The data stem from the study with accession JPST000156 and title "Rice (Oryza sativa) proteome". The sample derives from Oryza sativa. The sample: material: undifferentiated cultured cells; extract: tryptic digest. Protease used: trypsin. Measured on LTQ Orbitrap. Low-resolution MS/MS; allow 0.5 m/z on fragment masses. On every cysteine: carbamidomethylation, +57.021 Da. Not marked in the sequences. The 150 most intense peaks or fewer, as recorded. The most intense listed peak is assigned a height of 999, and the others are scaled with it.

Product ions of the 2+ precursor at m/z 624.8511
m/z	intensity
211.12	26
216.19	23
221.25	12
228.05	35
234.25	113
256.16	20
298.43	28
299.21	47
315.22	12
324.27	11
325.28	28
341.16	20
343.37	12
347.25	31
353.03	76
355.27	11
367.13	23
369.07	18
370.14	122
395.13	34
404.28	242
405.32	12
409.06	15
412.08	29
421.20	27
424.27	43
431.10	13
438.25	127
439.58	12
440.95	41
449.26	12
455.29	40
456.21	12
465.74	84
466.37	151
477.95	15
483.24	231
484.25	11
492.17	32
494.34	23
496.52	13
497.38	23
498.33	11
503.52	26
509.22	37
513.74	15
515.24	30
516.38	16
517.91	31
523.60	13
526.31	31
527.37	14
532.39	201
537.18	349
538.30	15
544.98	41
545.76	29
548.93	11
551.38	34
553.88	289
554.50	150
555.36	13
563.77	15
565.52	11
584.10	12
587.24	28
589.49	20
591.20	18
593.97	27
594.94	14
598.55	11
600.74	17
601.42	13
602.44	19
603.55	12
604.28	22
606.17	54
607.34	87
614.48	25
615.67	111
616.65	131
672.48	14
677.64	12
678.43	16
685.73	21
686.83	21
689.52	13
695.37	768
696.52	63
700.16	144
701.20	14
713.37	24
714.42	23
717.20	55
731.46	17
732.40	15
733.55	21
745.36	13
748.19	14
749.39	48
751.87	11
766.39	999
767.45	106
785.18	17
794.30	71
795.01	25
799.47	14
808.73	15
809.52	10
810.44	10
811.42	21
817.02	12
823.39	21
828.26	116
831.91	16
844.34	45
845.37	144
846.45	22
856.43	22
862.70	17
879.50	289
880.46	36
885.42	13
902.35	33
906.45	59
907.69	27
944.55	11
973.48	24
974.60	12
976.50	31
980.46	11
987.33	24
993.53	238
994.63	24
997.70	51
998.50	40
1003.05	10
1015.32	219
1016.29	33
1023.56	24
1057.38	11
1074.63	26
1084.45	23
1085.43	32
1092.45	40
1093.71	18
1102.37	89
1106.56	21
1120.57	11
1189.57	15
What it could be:
1. AALNLAYQGLSK (prob. 0.99)
PTMs: none | Elemental formula: C56H93N15O17 | Backbone bonds with an ion: 10 of 11 | Protein match: leucine--tRNA ligase (Os09g0378300, A3BYB3) | Species: Oryza sativa | Neutral mass: 1247.688 Da | Order not shown by the fragments: none
Peaks accounted for:
| m/z | ion |
|---|---|
| 216.19 | y2-H2O |
| 234.25 | y2 |
| 256.16 | b3 |
| 347.25 | y3 |
| 353.03 | b4-NH3 |
| 370.14 | b4 |
| 404.28 | y4 |
| 405.32 | y4 isotope |
| 455.29 | a5 |
| 466.37 | b5-NH3 |
| 483.24 | b5 |
| 484.25 | b5 isotope |
| 515.24 | y5-NH3 |
| 532.39 | y5 |
| 537.18 | b6-NH3 |
| 538.30 | b6-NH3 isotope |
| 553.88 | y10 2+ |
| 615.67 | precursor-H2O 2+ |
| 616.65 | precursor-NH3 2+ |
| 695.37 | y6 |
| 696.52 | y6 isotope |
| 749.39 | y7-NH3 |
| 766.39 | y7 |
| 767.45 | y7 isotope |
| 845.37 | b8 |
| 846.45 | b8 isotope |
| 879.50 | y8 |
| 880.46 | y8 isotope |
| 902.35 | b9 |
| 976.50 | y9-NH3 |
| 993.53 | y9 |
| 994.63 | y9 isotope |
| 1015.32 | b10 |
| 1016.29 | b10 isotope |
| 1102.37 | b11 |
| 1106.56 | y10 |